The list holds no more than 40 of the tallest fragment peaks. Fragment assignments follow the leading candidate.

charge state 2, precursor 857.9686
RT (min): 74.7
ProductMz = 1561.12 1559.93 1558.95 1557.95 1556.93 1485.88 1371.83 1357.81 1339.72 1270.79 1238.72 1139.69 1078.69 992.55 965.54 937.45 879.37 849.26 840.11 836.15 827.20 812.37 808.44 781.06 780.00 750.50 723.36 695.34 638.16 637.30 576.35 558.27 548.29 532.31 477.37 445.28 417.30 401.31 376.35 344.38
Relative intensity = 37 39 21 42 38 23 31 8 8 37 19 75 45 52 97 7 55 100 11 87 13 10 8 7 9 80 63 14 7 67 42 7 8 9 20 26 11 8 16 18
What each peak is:
849.26,parent-H2O^2+
965.54,b6
750.50,y4
1139.69,y7
637.30,y3
723.36,b4
879.37,y5
992.55,y6
1078.69,b7
576.35,b3
1270.79,y8
1371.83,y9
445.28,b2
477.37,y2
1238.72,b8
344.38,b1
376.35,y1
695.34,a4
417.30,a2
808.44,a5
1339.72,b9
548.29,a3
937.45,a6
638.16,y3 isotope
558.27,b3-H2O
Leading candidate: [TMT6plex]-NTMFLEIC[Carbamidomethyl]TK[TMT6plex]
Estimated confidence: high
PTMs: a TMT 6/10/11-plex tag on the N-terminus, carbamidomethylation on C8 and a TMT 6/10/11-plex tag on K10
Elemental formula: C70[13C]8H129N15[15N]2O21S2
Matched intensity: 72%
Bond coverage: 9 of 9
Protein match: Complement C3 (C3, P01027)
Species: Mus musculus
Precursor neutral mass: 1713.923 Da

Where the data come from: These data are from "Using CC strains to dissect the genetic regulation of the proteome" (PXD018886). The sample analysed here came from Mus musculus. Conditions of this sample: material: liver; strain: Collaborative Cross inbred strains (mixed); mixed: 10 Collaborative Cross mice of both sexes plus pooled reference channel. Proteins were subjected to digestion with trypsin. Peptides were fragmented with CID and the spectra were recorded on Orbitrap Fusion Lumos. MS2 resolution: low (0.5 m/z tolerance).